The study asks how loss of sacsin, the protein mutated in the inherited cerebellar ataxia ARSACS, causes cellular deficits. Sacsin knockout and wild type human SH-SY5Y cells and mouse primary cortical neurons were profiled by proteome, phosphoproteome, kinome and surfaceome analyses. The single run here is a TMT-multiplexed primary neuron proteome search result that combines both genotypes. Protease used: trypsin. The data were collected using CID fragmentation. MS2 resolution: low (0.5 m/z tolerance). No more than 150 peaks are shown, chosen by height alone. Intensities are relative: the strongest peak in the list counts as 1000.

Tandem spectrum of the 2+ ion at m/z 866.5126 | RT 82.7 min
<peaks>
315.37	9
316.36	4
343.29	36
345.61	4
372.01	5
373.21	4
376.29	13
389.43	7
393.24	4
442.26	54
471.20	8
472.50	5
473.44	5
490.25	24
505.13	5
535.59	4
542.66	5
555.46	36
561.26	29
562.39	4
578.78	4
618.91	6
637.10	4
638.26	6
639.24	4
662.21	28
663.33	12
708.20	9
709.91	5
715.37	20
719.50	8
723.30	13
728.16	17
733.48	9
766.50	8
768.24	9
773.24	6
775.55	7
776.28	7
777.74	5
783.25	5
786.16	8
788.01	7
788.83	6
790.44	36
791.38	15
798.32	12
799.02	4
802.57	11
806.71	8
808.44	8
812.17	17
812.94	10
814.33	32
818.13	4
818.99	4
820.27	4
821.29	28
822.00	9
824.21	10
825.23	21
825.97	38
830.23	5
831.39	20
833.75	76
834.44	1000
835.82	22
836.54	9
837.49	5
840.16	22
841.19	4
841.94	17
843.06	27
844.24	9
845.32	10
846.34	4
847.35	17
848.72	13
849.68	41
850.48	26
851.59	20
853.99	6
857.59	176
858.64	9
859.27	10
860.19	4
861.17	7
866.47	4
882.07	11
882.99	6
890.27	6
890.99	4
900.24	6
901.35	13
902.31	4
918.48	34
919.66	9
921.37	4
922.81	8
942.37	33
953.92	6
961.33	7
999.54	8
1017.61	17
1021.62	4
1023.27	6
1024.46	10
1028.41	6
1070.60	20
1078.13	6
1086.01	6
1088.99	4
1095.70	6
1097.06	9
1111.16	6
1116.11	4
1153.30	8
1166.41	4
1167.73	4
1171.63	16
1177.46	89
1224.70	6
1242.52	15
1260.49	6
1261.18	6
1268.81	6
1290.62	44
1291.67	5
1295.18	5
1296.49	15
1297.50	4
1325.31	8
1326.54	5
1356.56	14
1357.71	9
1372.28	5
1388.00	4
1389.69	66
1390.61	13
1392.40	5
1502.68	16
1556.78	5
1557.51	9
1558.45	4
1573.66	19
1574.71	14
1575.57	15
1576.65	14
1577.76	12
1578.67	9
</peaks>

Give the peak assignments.
y2 +NK[TMT6plex]	490.25
y3 +A	561.26
y4 +T	662.21
y5 +Q	790.44
y6 +Q	918.48
y8 +C[Carbamidomethyl]V	1177.46
y9 +I	1290.62
y10 +V	1389.69
b1 +[TMT6plex]-I	343.29
b2 +V	442.26
b3 +I	555.46
b5 +C[Carbamidomethyl]V	814.33
b6 +Q	942.37
b7 +Q	1070.60
prec-H2O²⁺	857.59
y3+i	562.39
y4+i	663.33
y5+i	791.38
y6+i	919.66
y9+i	1291.67
y10+i	1390.61

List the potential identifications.
* [TMT6plex]-IVIC[Carbamidomethyl]VQQTANK[TMT6plex], probability 99%